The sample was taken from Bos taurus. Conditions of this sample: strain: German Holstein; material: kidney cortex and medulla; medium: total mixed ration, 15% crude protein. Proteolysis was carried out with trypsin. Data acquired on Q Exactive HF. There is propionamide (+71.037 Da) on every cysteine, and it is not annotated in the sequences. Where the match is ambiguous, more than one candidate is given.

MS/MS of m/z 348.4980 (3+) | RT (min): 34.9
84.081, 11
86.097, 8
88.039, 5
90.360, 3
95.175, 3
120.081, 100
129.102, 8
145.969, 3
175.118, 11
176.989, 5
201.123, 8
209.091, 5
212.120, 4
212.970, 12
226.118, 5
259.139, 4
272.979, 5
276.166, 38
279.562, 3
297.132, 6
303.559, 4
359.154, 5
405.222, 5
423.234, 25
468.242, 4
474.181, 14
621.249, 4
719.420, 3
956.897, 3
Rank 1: DKDDFFTR
Est. probability: 99%
Mass error: +0.2 ppm | Explained intensity: 74% | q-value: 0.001 | Neutral mass: 1042.472 Da
Peak annotations:
- 84.081: immonium K-NH3
- 88.039: a1
- 120.081: immonium F
- 175.118: y1
- 212.120: y3++
- 226.118: b2-H2O
- 259.139: y2-NH3
- 276.166: y2
- 359.154: b3
- 405.222: y3-H2O
- 423.234: y3
- 474.181: b4
- 621.249: b5